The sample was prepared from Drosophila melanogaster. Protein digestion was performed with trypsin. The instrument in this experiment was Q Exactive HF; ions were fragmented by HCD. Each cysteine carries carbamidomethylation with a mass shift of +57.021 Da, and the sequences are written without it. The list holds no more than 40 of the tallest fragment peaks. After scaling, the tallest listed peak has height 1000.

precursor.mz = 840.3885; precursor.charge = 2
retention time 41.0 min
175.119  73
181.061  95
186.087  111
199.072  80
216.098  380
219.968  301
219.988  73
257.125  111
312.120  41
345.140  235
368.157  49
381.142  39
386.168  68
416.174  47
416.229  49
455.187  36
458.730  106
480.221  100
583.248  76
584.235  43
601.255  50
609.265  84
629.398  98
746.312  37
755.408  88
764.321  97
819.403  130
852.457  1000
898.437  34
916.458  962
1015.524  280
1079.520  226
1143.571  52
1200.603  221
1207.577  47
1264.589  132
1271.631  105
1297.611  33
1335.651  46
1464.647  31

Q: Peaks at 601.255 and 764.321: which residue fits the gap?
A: The two peaks differ by 163.066; this matches tyrosine (Y), residue mass 163.063.

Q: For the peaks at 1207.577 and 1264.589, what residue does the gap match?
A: That is a gap of 57.012, so it matches glycine (G) (residue mass 57.021).

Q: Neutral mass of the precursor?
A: 1678.762 Da, the result of (m/z minus 1.00728) times 2.

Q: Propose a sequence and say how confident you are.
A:
- SQEAGQYPPIESAM[+15.9949]R (almost certain, 99%)

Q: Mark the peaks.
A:
y1 175.119
y4 480.221
y5 609.265
y7 819.403
y8 916.458
y8^2+ 458.730
y9 1079.520
y10 1207.577
y11 1264.589
y12 1335.651
b2 216.098
b3 345.140
b4 416.174
b6 601.255
b7 764.321
y7-CH4SO 755.408
y8-CH4SO 852.457
y8-H2O 898.437
y9-CH4SO 1015.524
y10-CH4SO 1143.571
y11-CH4SO 1200.603
y12-CH4SO 1271.631
b2-NH3 199.072
b5-H2O 455.187
b6-H2O 583.248
b6-NH3 584.235
b7-H2O 746.312
GQ internal 186.087
AGQ internal 257.125
QEAG internal 386.168

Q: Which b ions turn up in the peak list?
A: b2, b3, b4, b6 and b7.

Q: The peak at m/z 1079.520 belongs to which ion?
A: The ion y9 accounts for m/z 1079.520: the last 9 residues (YPPIESAMR), charge 1+.

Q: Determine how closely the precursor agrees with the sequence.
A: The m/z calculates to 840.3883, so the error is +0.2 ppm.

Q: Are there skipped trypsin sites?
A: There are none.